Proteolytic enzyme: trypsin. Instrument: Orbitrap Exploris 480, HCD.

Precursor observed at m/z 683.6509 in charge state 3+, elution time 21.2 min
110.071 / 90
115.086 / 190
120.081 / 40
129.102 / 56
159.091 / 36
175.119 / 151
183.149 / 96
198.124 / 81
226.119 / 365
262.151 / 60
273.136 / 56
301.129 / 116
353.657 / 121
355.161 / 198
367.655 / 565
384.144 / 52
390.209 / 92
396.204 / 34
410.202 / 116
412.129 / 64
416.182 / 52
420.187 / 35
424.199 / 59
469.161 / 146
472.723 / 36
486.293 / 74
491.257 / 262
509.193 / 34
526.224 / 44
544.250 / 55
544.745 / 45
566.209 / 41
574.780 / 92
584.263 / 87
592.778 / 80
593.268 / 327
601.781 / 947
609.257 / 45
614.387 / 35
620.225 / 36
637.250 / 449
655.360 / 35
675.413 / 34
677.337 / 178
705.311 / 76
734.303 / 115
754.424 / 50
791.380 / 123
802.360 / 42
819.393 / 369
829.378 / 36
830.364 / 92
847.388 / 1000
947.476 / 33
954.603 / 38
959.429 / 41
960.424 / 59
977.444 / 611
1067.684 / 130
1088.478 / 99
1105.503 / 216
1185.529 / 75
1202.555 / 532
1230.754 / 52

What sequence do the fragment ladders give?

The precursor ion (m/z 683.6509, charge 3+) has a neutral mass of 2047.931 Da.

y ladder as read from the C-terminus, with water plus a proton (19.018) as the base:
y1 175.119: +156.101 = R
y2 262.151: +87.032 = S
y3 390.209: +128.058 = Q
y4 491.257: +101.048 = T
y5 677.337: +186.080 = W
y6 791.380: +114.043 = N
y? 977.444: +186.064 = possibly W, or A + D, or E + G (order not shown)
y? 1105.503: +128.059 = Q
y? 1202.555: +97.052 = P
Between the last y ion and the whole peptide (MH+): 846.38 = an unresolved gap

For the b series, read from the N-terminus and start from a proton (1.007):
b? 469.161: +468.154 = an unresolved gap
b? 566.209: +97.048 = P
b? 637.250: +71.041 = A
b? 734.303: +97.053 = P
b? 847.388: +113.085 = L/I

The steps fix [gap 468.154]PAPLPQ[gap 186.064]NWTQSR, where a mass stands for residues that they leave open. Read L as L or I.

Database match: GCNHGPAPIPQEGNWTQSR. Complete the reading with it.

468.154 = GCNHG (calculated 468.154)
186.064 = EG (calculated 186.064)
Peptide mass: 2047.928 Da (calculated).

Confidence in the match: 99%
Peak identities: immonium H 110.071; immonium W 159.091; y1 175.119; internal PQ-CO 198.124; internal PQ 226.119; y2 262.151; internal PQE 355.161; b8^2+ 367.655; y3 390.209; b9^2+ 424.199; b5 469.161; b10^2+ 472.723; y4 491.257; internal PQEGN 526.224; y9-H2O^2+ 544.250; y9-NH3^2+ 544.745; b6 566.209; y10-H2O^2+ 592.778; y10-NH3^2+ 593.268; y10^2+ 601.781; a7 609.257; b7-NH3 620.225; b7 637.250; y5 677.337; b8 734.303; y6 791.380; a9 819.393; b9-H2O 829.378; b16^2+ 830.364; b9 847.388; y8-H2O 959.429; y8-NH3 960.424; y8 977.444; y9-NH3 1088.478; y9 1105.503; y10-NH3 1185.529; y10 1202.555
Another precursor seems to contribute: HYLQLVKPELK (2+, m/z 684.41): b2 301.129; y4 486.293; y5 614.387; b5 655.360; b6 754.424; y8 954.603; y9 1067.684